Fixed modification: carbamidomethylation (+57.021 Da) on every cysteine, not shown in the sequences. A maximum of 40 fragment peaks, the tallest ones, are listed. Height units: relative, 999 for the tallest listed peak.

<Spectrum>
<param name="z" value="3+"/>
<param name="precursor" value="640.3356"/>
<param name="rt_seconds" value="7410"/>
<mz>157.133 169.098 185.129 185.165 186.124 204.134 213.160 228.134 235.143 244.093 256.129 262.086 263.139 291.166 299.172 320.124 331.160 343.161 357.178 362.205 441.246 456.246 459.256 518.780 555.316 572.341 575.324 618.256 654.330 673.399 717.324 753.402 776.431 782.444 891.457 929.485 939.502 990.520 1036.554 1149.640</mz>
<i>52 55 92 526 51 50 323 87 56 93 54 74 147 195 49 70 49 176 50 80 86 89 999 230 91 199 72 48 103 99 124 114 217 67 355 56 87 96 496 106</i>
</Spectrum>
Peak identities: 169.098 [int. PA] | 185.165 [a2] | 186.124 [y2-H2O] | 204.134 [y2] | 213.160 [b2] | 228.134 [int. IN] | 244.093 [int. DQ] | 256.129 [int. PAS] | 262.086 [int. NM(+15.99)] | 291.166 [y3] | 320.124 [int. DGF] | 343.161 [int. VDQ] | 357.178 [int. DQI] | 362.205 [y4] | 441.246 [y5-H2O] | 456.246 [int. IVDQ] | 459.256 [y5] | 555.316 [b5] | 572.341 [y6] | 776.431 [y8] | 782.444 [b7] | 891.457 [y9] | 929.485 [b8] | 990.520 [y10]
First choice: VIVDQINM(+15.99)VDGFLPASGK
Estimated probability: 99%
Modified residues: oxidation on M8 | Chemical formula: C85H139N21O27S | Calculated monoisotopic mass: 1917.9870 Da | Bonds covered: 11 of 17 | Protein match: Uncharacterized protein (B9G79_07195, A0A1Z3N7B4) | Protein positions: 78-95 | Order taken from the database: V1-I2, V3-Q5, I6-N7, G11-F12, G17-K18

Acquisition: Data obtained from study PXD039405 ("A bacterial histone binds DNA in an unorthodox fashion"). Digest: trypsin. These are HCD spectra.